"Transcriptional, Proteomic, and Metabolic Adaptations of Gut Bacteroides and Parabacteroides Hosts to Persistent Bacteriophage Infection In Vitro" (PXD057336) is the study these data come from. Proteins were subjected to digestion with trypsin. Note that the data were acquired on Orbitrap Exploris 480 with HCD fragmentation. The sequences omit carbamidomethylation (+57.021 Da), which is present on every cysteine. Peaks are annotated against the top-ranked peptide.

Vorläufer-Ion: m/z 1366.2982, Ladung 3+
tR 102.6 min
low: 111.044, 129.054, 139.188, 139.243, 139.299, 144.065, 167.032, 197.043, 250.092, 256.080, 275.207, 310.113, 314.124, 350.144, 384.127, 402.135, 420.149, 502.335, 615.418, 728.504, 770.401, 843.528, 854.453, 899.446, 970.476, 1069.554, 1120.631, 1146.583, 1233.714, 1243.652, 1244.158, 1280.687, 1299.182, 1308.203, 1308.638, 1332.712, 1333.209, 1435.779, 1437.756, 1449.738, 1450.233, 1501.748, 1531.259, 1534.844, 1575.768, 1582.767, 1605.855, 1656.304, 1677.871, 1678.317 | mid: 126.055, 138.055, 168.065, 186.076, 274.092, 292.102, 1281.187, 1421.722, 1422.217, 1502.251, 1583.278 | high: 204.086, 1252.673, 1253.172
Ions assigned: nothing assigned
Call: no reliable match
Measured neutral mass: 4095.873 Da